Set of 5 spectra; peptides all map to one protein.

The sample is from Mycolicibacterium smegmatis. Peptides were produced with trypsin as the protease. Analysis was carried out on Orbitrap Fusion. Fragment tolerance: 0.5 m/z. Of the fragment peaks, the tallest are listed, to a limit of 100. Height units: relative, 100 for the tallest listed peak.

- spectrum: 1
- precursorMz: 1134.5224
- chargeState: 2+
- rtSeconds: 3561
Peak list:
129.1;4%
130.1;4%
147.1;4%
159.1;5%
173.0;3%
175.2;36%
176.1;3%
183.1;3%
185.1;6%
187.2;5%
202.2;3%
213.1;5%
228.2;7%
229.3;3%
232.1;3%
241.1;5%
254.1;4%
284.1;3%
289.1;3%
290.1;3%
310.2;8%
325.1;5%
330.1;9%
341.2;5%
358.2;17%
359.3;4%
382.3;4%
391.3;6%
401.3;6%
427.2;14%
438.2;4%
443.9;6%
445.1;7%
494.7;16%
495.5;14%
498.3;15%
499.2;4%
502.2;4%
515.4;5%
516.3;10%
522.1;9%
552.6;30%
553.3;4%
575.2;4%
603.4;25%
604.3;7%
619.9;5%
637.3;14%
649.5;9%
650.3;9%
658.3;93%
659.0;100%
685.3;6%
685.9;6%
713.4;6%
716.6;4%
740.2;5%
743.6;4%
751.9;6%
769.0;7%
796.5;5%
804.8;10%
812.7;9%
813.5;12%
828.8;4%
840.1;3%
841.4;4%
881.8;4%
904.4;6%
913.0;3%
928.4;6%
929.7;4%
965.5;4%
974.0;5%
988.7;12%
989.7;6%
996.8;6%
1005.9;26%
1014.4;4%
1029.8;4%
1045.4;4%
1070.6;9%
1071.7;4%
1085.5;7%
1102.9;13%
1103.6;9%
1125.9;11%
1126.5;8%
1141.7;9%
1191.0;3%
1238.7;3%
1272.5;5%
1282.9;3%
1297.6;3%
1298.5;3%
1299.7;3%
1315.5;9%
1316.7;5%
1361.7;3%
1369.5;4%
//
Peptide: [Acetyl]-TDVSAQPPDPDDNRDVLTDR
Probability correct: 99%
Fragment matches:
  175.2 y1
  241.1 b2-18
  330.1 a3
  358.2 b3
  359.3 b3 iso1
  391.3 y3
  427.2 b4-18
  498.3 b5-18
  499.2 b5-18 iso1
  516.3 b5
  603.4 y5
  604.3 y5 iso1
  649.5 y11-18^2
  658.3 y11^2
  713.4 a7
  988.7 y8
  989.7 y8 iso1
  1005.9 y18^2
  1103.6 y9
  1125.9 precursor-18^2
  1297.6 y11-18
  1298.5 y11-18 iso1

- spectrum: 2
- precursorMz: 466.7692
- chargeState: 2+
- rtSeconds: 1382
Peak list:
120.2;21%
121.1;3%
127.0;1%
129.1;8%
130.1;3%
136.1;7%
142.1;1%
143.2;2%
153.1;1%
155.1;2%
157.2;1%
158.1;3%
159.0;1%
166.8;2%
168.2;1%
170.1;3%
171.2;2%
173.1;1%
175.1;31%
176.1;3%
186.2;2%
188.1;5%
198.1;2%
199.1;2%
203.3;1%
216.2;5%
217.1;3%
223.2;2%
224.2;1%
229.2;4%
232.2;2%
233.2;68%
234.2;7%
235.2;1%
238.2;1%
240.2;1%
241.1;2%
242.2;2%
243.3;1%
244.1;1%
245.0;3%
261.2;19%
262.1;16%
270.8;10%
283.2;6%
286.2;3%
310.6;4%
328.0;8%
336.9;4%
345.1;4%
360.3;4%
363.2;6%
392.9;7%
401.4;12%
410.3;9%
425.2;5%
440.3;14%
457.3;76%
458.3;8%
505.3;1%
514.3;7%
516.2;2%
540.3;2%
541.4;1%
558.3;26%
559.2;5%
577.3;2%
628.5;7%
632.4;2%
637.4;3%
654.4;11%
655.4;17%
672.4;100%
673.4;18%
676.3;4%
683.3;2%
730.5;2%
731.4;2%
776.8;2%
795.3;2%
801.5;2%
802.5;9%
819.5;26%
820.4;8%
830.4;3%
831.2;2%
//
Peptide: LFNTPGKR
Probability correct: 99%
Fragment matches:
  120.2 immonium F
  158.1 y1-17
  175.1 y1
  229.2 y4^2
  233.2 a2
  261.2 b2
  270.8 y5-18^2
  286.2 y2-17
  360.3 y3
  401.4 y7-18^2
  410.3 y7^2
  440.3 y4-17
  457.3 y4
  458.3 y4 iso1
  540.3 y5-18
  558.3 y5
  559.2 y5 iso1
  654.4 y6-18
  655.4 y6-17
  672.4 y6
  673.4 y6 iso1
  802.5 y7-17
  819.5 y7
  820.4 y7 iso1

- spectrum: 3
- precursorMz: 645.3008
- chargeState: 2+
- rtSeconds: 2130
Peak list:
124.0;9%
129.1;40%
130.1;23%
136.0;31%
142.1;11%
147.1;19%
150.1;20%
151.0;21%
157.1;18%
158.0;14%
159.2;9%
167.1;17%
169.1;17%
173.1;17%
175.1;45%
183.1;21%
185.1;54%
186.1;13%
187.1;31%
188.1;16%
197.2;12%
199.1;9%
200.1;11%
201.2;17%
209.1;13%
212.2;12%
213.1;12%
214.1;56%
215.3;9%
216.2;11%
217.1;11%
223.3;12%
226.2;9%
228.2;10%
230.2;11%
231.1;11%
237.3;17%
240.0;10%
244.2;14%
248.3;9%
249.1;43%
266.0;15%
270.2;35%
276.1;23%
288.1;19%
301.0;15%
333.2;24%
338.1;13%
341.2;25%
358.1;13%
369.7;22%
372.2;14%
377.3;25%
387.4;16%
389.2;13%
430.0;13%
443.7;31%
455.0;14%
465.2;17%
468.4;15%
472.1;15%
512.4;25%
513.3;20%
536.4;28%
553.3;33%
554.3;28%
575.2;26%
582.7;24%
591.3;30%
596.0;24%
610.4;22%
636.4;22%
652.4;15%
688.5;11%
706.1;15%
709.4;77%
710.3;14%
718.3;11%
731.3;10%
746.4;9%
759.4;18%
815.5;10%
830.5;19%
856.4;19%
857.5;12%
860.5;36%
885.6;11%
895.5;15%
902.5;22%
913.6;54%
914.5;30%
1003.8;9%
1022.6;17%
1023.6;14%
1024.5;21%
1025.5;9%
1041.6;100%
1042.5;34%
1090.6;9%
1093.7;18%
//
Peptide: TM[Oxidation]QGFGVNTYR
Probability correct: 99%
Fragment matches:
  136.0 immonium Y
  175.1 y1
  249.1 b2
  338.1 y2
  377.3 b3
  553.3 y4
  636.4 precursor-18^2
  652.4 y5
  709.4 y6
  710.3 y6 iso1
  856.4 y7
  857.5 y7 iso1
  913.6 y8
  914.5 y8 iso1
  1041.6 y9
  1042.5 y9 iso1

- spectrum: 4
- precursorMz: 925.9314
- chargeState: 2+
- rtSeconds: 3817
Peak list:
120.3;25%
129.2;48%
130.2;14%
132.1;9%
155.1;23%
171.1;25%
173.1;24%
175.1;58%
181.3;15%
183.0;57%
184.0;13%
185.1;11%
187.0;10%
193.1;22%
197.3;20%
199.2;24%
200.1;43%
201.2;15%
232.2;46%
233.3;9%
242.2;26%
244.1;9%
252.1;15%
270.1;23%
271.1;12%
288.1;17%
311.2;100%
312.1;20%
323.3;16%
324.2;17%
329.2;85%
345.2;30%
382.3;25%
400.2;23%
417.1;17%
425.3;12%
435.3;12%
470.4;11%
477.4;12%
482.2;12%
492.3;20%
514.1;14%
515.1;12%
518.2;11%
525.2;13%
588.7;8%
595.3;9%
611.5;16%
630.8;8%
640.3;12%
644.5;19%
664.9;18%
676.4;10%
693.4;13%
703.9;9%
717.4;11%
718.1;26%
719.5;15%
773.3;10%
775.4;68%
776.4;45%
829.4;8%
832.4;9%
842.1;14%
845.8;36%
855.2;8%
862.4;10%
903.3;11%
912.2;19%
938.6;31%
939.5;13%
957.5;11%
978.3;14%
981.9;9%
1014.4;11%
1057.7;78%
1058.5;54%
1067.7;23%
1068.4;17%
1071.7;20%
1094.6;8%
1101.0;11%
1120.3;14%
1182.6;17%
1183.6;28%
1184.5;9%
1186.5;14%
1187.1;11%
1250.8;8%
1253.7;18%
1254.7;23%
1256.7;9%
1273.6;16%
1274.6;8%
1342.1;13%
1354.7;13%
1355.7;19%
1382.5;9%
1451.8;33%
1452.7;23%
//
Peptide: EAQAPTADEYGPEFIGR
Probability correct: 99%
Fragment matches:
  120.3 immonium F
  173.1 a2
  175.1 y1
  183.0 b2-18
  232.2 y2
  311.2 b3-18
  329.2 b3
  345.2 y3
  382.3 b4-18
  400.2 b4
  492.3 y4
  775.4 y7
  938.6 y8
  939.5 y8 iso1
  1067.7 y9
  1182.6 y10
  1253.7 y11
  1354.7 y12
  1451.8 y13
  1452.7 y13 iso1

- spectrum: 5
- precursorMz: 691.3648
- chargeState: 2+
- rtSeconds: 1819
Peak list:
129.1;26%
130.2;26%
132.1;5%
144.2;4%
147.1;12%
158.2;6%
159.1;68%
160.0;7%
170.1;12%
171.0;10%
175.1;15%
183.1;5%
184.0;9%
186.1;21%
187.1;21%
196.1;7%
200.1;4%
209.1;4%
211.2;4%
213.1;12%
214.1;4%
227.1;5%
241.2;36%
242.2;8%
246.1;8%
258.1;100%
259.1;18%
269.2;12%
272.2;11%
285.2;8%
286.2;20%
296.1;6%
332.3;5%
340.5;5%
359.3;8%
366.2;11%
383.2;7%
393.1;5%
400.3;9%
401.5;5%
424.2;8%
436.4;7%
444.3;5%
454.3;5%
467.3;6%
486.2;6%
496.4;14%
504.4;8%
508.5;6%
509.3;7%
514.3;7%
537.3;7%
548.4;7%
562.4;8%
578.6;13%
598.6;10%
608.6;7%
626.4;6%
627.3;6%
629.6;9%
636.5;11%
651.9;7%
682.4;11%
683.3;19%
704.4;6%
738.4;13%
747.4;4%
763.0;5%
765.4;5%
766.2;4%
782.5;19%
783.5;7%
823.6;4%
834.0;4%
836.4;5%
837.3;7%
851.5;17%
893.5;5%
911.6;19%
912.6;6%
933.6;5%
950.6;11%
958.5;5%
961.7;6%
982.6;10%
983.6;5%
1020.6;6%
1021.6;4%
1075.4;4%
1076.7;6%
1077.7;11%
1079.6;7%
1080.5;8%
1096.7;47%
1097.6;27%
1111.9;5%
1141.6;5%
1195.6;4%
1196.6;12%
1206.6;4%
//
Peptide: WVNAEGQTHLVK
Probability correct: 99%
Fragment matches:
  129.1 y1-18
  147.1 y1
  258.1 a2
  269.2 b2-17
  286.2 b2
  359.3 y3
  383.2 b3-17
  400.3 b3
  454.3 b4-17
  496.4 y4
  598.6 y11^2
  682.4 precursor-18^2
  782.5 y7
  783.5 y7 iso1
  893.5 y8-18
  911.6 y8
  912.6 y8 iso1
  982.6 y9
  983.6 y9 iso1
  1079.6 y10-17
  1096.7 y10
  1097.6 y10 iso1
  1195.6 y11

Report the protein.
catalase (MSMEI_6071, I7GAC8).

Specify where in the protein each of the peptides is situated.
TDVSAQPPDPDDNRDVLTDR (2-21), LFNTPGKR (95-102), TMQGFGVNTYR (207-217), WVNAEGQTHLVK (218-229), EAQAPTADEYGPEFIGR (413-429).

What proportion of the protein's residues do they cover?
In residues: 68 of 553, or 12%.